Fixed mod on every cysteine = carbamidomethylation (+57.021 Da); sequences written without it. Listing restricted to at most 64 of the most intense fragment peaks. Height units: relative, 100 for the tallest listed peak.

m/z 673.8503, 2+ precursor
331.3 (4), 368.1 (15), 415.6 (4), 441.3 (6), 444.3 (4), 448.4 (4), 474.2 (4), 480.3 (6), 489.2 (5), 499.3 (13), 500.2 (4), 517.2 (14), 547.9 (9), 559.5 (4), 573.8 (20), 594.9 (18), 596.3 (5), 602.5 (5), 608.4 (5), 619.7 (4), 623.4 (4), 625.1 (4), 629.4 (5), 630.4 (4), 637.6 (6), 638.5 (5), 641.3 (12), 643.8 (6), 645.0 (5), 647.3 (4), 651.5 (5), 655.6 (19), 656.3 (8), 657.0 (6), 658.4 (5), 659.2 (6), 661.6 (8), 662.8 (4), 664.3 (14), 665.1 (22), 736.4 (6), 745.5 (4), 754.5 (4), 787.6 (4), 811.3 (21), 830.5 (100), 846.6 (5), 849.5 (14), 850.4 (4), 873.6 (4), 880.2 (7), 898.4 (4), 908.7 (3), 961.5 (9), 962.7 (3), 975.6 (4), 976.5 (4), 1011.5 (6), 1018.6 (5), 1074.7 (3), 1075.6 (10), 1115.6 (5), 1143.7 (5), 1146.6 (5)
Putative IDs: {"SLAGGMPMSAIVGR": 0.99}
Chemical formula: C56H99N17O17S2
Calculated mass: 1345.6846 Da
Precursor mass error: +1.1 ppm
Explained intensity: 46%
Bond coverage: 9 of 13
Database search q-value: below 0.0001
Protein match: (S)-3-amino-2-methylpropionate transaminase (NWMN_2501, A0A0H3KF96)
Location: 289-302
Precursor neutral mass: 1345.686 Da
Fragment annotation: 331.3: y3; 368.1: b5-H2O; 444.3: y4; 489.2: a6; 499.3: b6-H2O; 500.2: b6-H2O 13C; 517.2: b6; 573.8: y12(2+); 596.3: b7-H2O; 602.5: y6; 665.1: precursor-H2O(2+); 745.5: b8; 830.5: y8; 961.5: y9; 962.7: y9 13C; 1018.6: y10; 1075.6: y11; 1115.6: b12; 1146.6: y12

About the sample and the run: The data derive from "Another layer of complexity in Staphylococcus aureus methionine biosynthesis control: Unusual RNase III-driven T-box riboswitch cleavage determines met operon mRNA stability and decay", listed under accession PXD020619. Taxonomy: Staphylococcus aureus subsp. aureus str. Newman. Experimental condition: strain: Newman; material: cells; medium: chemically defined medium without methionine; treatment: methionine addition after methionine deprivation; dose: 10 mM methionine; time: 60 min after methionine addition; method: Orbitrap Elite, label-free. Cleavage enzyme: trypsin. These are CID spectra. MS2 resolution: low (0.5 m/z tolerance).